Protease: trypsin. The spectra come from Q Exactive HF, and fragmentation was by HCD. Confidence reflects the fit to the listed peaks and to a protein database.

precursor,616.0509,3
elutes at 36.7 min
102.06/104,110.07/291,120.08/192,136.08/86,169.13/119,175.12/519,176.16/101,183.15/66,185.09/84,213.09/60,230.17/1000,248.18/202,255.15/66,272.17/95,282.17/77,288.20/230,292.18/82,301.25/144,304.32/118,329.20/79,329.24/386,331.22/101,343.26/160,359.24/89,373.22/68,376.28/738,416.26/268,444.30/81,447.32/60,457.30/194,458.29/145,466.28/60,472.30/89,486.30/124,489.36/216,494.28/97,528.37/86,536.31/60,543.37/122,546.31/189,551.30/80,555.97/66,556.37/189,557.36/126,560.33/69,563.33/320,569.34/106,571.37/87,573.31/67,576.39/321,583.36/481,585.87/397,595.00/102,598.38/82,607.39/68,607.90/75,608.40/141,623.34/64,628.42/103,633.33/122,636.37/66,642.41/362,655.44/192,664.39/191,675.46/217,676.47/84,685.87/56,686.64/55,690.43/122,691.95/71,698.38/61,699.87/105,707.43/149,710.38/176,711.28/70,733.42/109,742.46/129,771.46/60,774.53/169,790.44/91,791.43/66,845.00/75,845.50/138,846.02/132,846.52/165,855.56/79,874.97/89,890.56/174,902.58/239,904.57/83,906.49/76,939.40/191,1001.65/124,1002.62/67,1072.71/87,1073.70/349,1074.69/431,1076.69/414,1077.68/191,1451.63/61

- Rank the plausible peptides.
  (+229.16)-K(+229.16)LNEGLGLPPPPR 99%

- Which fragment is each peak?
  102.06 = immonium E; 175.12 = y1; 230.17 = intact tag; 255.15 = y2-17; 272.17 = y2; 282.17 = y5(2+); 466.28 = y4; 472.30 = b4(2+); 546.31 = y5-17; 563.33 = y5; 585.87 = b7(2+); 642.41 = b8(2+); 846.52 = y8

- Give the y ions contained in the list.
  y1, y2, y4, y5 and y8.